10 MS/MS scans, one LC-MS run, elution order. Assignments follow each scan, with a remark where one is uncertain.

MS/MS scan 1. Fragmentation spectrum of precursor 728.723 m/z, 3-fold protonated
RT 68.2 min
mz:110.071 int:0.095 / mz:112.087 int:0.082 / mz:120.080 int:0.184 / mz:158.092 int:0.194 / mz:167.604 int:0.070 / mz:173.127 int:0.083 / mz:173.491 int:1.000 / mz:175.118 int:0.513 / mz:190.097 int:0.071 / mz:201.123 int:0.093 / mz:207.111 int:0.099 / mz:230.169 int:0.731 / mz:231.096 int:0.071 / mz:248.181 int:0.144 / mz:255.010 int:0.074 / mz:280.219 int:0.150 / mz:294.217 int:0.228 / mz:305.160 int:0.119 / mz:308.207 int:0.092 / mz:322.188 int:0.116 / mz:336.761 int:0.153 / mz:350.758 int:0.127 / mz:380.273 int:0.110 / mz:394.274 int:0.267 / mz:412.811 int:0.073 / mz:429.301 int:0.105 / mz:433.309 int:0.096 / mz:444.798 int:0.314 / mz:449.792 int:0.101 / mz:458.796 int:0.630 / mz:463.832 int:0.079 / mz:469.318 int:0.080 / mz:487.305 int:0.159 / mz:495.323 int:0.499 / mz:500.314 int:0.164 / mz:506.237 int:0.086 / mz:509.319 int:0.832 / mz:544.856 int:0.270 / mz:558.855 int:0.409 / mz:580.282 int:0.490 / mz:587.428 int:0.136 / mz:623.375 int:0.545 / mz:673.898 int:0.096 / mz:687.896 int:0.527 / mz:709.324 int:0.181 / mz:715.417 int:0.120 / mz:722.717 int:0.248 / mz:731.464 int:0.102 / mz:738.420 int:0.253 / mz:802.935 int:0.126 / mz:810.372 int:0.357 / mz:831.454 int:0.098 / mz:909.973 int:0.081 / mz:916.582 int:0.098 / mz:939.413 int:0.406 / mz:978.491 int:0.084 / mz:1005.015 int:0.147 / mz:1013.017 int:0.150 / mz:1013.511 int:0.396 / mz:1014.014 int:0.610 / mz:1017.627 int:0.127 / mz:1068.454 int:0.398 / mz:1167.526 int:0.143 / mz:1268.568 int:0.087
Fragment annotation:
y1: 175.118
y2: 322.188
y5: 580.282
y6: 709.324
y7: 810.372
y8: 939.413
y9: 1068.454
y10: 1167.526
y11: 1268.568
b1: 587.428
b1²⁺: 294.217
b2²⁺: 350.758
b3²⁺: 394.274
b4: 916.582
b4²⁺: 458.796
b5: 1017.627
b5²⁺: 509.319
b6²⁺: 558.855
b7²⁺: 623.375
b8²⁺: 687.896
b9²⁺: 738.420
b10²⁺: 802.935
b11²⁺: 831.454
y1-NH3: 158.092
y2-NH3: 305.160
y4-NH3: 506.237
b4-H2O²⁺: 449.792
b5-H2O²⁺: 500.314
prec-H2O³⁺: 722.717
internal LS-CO: 173.127
internal LS: 201.123
internal ET: 231.096
imm R-NH3: 112.087
imm F: 120.080
cleaved tag: 230.169
Call: (+229.16)-K(+229.16)LSETVEETEGNSFR
Confidence: very high
Monoisotopic mass: 2183.1476 Da

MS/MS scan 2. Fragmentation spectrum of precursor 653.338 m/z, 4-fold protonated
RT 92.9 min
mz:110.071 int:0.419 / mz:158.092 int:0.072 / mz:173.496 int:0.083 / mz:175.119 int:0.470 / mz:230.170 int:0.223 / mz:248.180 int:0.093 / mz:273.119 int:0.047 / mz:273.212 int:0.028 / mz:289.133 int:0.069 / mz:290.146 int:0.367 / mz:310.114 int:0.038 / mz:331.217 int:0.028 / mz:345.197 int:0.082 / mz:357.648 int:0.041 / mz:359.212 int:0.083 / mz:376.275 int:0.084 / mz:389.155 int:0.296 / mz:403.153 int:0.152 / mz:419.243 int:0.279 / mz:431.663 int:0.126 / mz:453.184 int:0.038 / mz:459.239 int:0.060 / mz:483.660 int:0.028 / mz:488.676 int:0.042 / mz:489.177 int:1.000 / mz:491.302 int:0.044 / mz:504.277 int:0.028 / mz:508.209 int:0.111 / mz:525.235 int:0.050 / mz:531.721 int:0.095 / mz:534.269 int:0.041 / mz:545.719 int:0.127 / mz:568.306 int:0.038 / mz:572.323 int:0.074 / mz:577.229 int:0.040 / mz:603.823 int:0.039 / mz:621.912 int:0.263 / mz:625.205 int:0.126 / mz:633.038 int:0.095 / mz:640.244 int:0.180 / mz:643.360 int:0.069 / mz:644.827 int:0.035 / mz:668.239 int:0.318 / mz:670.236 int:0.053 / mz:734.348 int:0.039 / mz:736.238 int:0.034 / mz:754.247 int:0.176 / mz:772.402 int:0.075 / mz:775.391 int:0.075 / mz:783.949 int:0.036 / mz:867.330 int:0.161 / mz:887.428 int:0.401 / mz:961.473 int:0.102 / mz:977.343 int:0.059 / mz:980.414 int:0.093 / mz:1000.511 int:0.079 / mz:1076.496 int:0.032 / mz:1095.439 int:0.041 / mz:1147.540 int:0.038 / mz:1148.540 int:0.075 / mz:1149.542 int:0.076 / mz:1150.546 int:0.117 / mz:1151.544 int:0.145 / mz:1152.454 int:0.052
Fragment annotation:
y1: 376.275
y2: 491.302
b7²⁺: 504.277
b8²⁺: 568.306
b9²⁺: 603.823
b12²⁺: 775.391
y15-H2O²⁺: 961.473
a1: 273.212
imm H: 110.071
cleaved tag: 230.170
Call: (+229.16)-ALQEAHQQALDDLQAEEDK(+229.16)
Confidence: high
Monoisotopic mass: 2609.3339 Da

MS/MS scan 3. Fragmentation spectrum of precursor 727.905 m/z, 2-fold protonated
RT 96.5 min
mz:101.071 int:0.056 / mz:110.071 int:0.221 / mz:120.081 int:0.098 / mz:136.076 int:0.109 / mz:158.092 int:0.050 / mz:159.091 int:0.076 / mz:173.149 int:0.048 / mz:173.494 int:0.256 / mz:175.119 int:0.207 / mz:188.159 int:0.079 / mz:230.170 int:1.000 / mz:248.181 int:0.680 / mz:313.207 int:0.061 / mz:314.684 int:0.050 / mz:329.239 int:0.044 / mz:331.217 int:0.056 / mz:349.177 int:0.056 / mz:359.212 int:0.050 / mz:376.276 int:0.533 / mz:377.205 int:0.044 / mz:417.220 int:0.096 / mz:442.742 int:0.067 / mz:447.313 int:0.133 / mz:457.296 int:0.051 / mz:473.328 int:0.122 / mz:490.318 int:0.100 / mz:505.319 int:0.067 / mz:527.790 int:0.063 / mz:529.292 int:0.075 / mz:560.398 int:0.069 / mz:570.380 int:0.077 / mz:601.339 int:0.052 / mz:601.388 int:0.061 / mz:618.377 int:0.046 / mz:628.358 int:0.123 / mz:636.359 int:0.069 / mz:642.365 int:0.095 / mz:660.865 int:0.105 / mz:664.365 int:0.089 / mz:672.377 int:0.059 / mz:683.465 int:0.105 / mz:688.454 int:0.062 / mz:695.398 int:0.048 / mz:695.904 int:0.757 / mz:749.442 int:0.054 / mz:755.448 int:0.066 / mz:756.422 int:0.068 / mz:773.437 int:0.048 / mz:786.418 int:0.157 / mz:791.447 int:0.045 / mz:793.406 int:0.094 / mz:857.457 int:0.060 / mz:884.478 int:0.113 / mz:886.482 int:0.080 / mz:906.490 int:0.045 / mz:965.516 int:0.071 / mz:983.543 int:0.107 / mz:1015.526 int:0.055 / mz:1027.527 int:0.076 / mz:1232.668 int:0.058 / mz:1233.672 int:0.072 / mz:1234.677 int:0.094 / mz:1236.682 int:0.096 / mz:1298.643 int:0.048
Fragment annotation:
y1: 376.276
y2: 505.319
y3: 636.359
y4: 749.442
y6: 965.516
b1: 377.205
b4-CH4SO: 642.365
b5-CH4SO: 755.448
b7-CH4SO: 1015.526
prec-CH4SO²⁺: 695.904
cleaved tag: 230.170
Call: (+229.16)-M(+15.99)LSEIMEK(+229.16)
Confidence: high
Monoisotopic mass: 1453.7926 Da

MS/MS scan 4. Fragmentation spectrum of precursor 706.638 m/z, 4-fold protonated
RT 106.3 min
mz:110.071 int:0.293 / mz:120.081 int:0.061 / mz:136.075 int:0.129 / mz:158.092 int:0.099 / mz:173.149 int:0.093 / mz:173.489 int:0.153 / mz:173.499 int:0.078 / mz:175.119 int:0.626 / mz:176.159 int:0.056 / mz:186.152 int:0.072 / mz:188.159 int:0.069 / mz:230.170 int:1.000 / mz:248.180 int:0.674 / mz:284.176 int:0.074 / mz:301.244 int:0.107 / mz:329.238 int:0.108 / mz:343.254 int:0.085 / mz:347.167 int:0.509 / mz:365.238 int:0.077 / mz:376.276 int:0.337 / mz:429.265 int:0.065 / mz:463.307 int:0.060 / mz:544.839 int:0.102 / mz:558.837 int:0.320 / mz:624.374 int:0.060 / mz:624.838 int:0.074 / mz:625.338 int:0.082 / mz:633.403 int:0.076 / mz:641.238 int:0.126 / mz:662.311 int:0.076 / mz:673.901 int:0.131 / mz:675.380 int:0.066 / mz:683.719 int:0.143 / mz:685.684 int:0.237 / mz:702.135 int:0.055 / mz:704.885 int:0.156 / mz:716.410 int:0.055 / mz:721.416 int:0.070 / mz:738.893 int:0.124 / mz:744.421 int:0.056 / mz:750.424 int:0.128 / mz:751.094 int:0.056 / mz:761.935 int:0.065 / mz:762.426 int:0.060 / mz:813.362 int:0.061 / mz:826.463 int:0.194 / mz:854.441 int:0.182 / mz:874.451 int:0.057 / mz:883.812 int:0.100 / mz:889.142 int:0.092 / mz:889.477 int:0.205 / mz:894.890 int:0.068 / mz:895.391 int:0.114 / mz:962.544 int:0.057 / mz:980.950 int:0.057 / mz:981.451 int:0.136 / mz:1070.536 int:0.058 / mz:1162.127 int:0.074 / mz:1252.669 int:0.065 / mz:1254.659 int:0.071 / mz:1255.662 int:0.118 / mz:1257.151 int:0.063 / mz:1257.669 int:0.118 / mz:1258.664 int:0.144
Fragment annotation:
y1: 175.119
y3: 347.167
y6: 662.311
y10²⁺: 704.885
y13²⁺: 854.441
b6²⁺: 558.837
b12³⁺: 683.719
b13³⁺: 721.416
b14³⁺: 750.424
b16³⁺: 826.463
b18³⁺: 883.812
y1-NH3: 158.092
b4-NH3²⁺: 429.265
prec-H2O⁴⁺: 702.135
imm F: 120.081
cleaved tag: 230.170
Call: (+229.16)-GTEK(+229.16)LEPSDK(+229.16)FEISIDGDR
Confidence: high
Monoisotopic mass: 2822.5270 Da

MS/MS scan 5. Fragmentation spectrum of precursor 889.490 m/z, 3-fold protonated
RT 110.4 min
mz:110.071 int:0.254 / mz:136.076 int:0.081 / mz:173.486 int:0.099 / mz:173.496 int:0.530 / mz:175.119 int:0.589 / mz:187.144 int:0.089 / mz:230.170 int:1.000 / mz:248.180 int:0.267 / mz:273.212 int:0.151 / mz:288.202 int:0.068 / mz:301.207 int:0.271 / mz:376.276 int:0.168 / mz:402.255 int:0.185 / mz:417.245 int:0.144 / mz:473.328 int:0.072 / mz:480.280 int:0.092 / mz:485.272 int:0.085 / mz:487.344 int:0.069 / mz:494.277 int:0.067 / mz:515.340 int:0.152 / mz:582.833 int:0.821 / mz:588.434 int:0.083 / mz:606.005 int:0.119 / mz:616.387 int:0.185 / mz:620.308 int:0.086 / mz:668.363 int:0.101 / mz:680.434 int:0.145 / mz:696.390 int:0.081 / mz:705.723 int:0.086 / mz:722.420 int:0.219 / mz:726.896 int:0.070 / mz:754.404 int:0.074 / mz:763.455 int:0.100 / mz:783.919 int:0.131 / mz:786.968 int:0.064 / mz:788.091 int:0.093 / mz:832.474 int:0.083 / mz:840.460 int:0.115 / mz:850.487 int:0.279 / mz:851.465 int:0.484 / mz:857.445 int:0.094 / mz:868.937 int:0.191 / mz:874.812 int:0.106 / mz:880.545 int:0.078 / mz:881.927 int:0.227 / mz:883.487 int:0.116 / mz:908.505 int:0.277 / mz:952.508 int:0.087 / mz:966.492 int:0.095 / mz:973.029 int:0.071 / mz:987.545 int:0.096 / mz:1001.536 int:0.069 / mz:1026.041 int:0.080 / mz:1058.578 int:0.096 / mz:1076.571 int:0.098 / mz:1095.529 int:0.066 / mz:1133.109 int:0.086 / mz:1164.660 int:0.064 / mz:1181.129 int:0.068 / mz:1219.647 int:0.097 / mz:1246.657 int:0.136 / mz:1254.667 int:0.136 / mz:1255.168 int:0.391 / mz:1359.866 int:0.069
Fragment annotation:
y1: 175.119
y2: 288.202
y6: 722.420
y7: 851.465
y8: 966.492
y9: 1095.529
y10²⁺: 726.896
y11²⁺: 783.919
y12²⁺: 840.460
y14²⁺: 952.508
y15²⁺: 1026.041
y16²⁺: 1076.571
y17²⁺: 1133.109
b1: 301.207
b2: 402.255
b3: 515.340
b4: 616.387
b5: 763.455
b6: 850.487
b7: 987.545
b7²⁺: 494.277
b12²⁺: 908.505
b13²⁺: 973.029
b14²⁺: 1001.536
b6-H2O: 832.474
b7-H2O²⁺: 485.272
b17-H2O²⁺: 1181.129
a1: 273.212
a3: 487.344
prec-H2O³⁺: 883.487
imm H: 110.071
imm Y: 136.076
cleaved tag: 230.170
Call: (+229.16)-ATLTFSHLNK(+229.16)EDEGLYTIR
Confidence: very high
Monoisotopic mass: 2665.4481 Da

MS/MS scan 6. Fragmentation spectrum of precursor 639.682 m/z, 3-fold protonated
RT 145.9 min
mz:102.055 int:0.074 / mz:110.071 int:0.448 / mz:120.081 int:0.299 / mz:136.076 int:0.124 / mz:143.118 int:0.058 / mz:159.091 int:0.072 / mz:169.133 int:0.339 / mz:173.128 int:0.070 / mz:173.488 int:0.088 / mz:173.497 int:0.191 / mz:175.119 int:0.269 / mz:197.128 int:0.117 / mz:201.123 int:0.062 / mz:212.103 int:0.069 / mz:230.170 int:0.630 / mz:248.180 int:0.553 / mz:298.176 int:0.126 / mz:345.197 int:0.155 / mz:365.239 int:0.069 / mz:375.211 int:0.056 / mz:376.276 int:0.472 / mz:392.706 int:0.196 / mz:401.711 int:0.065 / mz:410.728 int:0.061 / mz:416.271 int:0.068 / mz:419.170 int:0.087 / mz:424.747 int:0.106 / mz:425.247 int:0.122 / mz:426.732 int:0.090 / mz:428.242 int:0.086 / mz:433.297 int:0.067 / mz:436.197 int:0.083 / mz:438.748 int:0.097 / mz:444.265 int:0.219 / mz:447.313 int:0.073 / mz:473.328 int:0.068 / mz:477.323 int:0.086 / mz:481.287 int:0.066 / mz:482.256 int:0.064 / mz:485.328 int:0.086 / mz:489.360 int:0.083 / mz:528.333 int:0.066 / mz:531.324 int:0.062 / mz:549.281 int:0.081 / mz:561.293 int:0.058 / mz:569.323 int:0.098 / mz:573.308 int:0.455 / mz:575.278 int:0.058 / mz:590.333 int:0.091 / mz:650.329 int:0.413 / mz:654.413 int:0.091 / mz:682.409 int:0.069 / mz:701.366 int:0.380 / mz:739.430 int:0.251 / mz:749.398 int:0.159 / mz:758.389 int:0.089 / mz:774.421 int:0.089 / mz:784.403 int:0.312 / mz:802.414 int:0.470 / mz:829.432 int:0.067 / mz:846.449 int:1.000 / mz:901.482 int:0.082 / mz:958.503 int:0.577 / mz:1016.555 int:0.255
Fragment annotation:
y1: 175.119
y3: 436.197
y4: 549.281
y5: 650.329
y6: 749.398
y7: 846.449
y9: 1016.555
b1: 345.197
b2: 444.265
b3: 573.308
b4: 701.366
b5: 802.414
b6: 901.482
b7: 958.503
y3-NH3: 419.170
b5-H2O: 784.403
a2: 416.271
a5: 774.421
internal PV-CO: 169.133
internal TV-CO: 173.128
internal PV: 197.128
internal TV: 201.123
internal PVT: 298.176
imm E: 102.055
cleaved tag: 230.170
Call: (+229.16)-DVEQTVGLPVTLTC(+57.02)R
Confidence: very high
Monoisotopic mass: 1916.0240 Da

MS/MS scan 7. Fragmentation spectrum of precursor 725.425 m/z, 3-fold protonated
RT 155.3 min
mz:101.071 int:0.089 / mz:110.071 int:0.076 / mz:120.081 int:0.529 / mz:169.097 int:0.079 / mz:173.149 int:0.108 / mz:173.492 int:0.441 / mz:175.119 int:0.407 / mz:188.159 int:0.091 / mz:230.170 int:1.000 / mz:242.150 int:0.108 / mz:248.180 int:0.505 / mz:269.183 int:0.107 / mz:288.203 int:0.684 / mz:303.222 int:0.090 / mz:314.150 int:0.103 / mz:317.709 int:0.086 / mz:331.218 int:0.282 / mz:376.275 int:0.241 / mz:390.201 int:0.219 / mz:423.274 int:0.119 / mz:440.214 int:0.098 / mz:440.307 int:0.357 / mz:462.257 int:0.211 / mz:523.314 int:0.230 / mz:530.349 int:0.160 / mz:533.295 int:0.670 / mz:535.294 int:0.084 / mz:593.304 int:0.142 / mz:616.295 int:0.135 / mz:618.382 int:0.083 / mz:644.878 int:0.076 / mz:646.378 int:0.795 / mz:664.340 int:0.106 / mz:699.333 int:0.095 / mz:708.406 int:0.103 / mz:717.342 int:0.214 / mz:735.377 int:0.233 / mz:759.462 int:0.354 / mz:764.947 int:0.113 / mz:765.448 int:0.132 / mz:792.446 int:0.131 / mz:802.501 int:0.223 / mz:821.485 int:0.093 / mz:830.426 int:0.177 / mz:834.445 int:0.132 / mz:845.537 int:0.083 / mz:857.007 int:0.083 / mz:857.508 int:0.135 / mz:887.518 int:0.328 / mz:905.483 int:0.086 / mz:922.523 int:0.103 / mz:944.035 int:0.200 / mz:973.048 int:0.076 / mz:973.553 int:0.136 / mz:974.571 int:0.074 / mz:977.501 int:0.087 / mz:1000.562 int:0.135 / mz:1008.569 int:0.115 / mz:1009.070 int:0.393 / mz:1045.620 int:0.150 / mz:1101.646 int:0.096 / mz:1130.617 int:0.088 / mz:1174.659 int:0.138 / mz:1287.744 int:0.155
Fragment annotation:
y1: 175.119
y2: 288.203
y5: 845.537
y5²⁺: 423.274
y7: 1045.620
y7²⁺: 523.314
y8: 1174.659
y9: 1287.744
y10²⁺: 708.406
y11²⁺: 764.947
y12²⁺: 821.485
y13²⁺: 857.007
y14²⁺: 922.523
b1: 331.218
b2: 462.257
b3: 533.295
b4: 646.378
b5: 759.462
b6: 887.518
b13²⁺: 944.035
a1: 303.222
a4: 618.382
internal LQ: 242.150
imm Q: 101.071
cleaved tag: 230.170
y11²⁺ isotope: 765.448
y13²⁺ isotope: 857.508
Call: (+229.16)-TMAILQIEAEK(+229.16)AELR
Confidence: very high
Monoisotopic mass: 2173.2546 Da

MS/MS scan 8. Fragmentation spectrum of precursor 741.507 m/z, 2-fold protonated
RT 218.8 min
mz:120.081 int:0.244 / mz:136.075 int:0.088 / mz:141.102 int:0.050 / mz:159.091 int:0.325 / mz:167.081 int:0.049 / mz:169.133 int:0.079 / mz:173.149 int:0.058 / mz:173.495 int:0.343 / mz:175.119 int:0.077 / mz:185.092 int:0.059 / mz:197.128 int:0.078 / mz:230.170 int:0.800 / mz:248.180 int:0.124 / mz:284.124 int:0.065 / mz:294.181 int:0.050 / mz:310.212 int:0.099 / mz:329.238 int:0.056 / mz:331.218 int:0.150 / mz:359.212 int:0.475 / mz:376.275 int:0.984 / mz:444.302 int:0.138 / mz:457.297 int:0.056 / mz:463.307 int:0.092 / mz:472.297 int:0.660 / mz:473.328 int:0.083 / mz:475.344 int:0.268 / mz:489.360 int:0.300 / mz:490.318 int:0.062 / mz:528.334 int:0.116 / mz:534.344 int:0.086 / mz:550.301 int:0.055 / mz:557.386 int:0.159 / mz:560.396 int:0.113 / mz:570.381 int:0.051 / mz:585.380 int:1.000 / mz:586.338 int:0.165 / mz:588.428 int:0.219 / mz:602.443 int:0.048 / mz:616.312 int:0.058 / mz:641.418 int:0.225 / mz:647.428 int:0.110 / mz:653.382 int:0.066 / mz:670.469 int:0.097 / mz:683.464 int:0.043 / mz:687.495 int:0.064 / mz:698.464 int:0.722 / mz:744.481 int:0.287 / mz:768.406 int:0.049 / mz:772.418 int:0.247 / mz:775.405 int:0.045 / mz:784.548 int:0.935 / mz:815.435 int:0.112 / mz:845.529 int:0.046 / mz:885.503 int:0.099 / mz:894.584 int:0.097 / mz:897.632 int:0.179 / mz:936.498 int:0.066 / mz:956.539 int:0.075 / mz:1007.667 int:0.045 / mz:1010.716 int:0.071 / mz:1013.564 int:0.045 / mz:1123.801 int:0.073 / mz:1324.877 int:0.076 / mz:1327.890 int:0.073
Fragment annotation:
y1: 376.275
y2: 475.344
y3: 588.428
y4: 687.495
y5: 784.548
y6: 897.632
y7: 1010.716
y8: 1123.801
b1: 359.212
b2: 472.297
b3: 585.380
b4: 698.464
b6: 894.584
b7: 1007.667
y4-NH3: 670.469
a1: 331.218
a2: 444.302
a3: 557.386
internal PV-CO: 169.133
internal PV: 197.128
internal LPV: 310.212
cleaved tag: 230.170
Call: (+229.16)-ELLLPVLVK(+229.16)
Confidence: very high
Monoisotopic mass: 1480.9998 Da
Probable co-eluting peptide: (+229.16)-QGLLPLTFADPADYNK(+229.16), charge 3, m/z 741.08; its peaks: y2 490.318, b3 528.334, b4 641.418, y3 653.382, y4 768.406, y6 936.498

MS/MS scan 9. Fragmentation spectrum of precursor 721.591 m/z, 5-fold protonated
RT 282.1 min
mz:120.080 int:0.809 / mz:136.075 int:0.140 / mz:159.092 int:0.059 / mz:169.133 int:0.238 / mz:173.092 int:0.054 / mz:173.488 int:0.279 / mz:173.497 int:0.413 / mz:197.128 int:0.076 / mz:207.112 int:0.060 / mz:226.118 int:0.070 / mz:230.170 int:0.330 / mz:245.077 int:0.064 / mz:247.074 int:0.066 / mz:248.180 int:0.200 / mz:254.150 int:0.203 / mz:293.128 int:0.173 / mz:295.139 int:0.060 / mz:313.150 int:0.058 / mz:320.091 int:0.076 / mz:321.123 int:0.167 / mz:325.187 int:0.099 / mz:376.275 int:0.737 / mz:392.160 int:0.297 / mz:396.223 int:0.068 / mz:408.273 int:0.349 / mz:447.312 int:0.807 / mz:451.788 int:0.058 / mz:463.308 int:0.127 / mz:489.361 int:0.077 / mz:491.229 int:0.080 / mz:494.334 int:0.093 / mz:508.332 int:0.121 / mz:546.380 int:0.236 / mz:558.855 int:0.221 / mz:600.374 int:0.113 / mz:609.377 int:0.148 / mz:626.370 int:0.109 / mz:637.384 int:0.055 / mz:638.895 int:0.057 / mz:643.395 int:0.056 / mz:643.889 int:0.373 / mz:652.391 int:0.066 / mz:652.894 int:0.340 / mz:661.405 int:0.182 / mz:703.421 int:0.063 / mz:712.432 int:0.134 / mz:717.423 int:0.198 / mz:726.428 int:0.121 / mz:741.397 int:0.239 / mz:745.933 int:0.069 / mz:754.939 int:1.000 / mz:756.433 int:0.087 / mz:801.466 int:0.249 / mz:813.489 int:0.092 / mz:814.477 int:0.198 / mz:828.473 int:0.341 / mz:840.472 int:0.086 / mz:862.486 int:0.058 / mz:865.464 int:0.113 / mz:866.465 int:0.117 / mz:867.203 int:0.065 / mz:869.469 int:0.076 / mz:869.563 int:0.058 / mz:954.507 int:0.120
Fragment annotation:
y1: 376.275
y2: 447.312
y3: 546.380
y4: 661.405
y6: 865.464
b3²⁺: 408.273
b4²⁺: 451.788
b5²⁺: 508.332
b6²⁺: 558.855
b7²⁺: 609.377
b8²⁺: 652.894
b9²⁺: 726.428
b10²⁺: 754.939
b11²⁺: 828.473
y4-H2O: 643.395
y6-CH4SO: 801.466
b7-H2O²⁺: 600.374
b8-H2O²⁺: 643.889
b9-H2O²⁺: 717.423
b10-H2O²⁺: 745.933
internal PV-CO: 169.133
internal AT: 173.092
internal PV: 197.128
internal DE: 245.077
internal MD: 247.074
internal PVG: 254.150
internal GM(+15.99)D: 320.091
internal PVGA: 325.187
internal PVGAA: 396.223
imm F: 120.080
cleaved tag: 230.170
y6 isotope: 866.465
Call: (+229.16)-K(+229.16)LDSLTTSFGFPVGAATLMDEVGM(+15.99)DVAK(+229.16)
Confidence: high
Monoisotopic mass: 3602.9184 Da

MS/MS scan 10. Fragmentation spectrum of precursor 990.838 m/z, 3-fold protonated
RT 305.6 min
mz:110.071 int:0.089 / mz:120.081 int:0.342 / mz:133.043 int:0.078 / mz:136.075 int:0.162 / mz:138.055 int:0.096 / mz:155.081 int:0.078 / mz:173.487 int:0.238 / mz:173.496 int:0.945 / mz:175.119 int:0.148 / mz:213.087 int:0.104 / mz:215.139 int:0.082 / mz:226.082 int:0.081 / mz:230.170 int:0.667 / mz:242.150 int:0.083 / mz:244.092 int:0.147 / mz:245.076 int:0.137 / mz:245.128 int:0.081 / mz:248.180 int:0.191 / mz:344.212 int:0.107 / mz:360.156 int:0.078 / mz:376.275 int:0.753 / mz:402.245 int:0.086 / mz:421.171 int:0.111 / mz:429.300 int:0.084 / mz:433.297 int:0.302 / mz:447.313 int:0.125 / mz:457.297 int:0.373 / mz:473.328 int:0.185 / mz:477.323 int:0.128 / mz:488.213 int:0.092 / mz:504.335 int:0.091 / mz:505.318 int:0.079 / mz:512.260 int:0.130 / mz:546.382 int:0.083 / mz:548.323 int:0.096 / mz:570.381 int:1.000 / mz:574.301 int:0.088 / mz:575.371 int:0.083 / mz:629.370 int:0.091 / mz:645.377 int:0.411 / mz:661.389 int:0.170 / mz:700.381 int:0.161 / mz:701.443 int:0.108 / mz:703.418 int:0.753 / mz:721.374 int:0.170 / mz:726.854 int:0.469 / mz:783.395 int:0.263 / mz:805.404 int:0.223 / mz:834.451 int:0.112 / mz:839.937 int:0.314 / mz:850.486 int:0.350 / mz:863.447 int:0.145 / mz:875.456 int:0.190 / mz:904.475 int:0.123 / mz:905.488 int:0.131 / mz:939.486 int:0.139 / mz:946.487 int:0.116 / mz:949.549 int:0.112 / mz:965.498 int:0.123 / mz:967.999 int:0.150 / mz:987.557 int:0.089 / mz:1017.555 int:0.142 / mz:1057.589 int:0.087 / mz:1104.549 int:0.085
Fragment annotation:
y1: 175.119
y3: 402.245
y5: 629.370
y9: 987.557
b5: 700.381
b6: 863.447
b3-H2O: 512.260
b7-H2O: 946.487
imm F: 120.081
imm Y: 136.075
cleaved tag: 230.170
Call: (+229.16)-QDGGLYTLSLGNEFGSDSATVNINIR
Confidence: low

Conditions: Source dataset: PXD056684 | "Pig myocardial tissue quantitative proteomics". The material is from Sus scrofa domesticus. Myocardial proteins were digested with trypsin on 30K filters and labelled with TMT10plex. Peptides were separated on a 50 cm C18 nano-column with a 300 min gradient and analysed on an Orbitrap Fusion by DDA with HCD fragmentation. Recorded for this sample: strain: Large White; material: myocardial tissue. Proteins were cut into peptides with trypsin. Instrument: Orbitrap Fusion; fragmentation: HCD.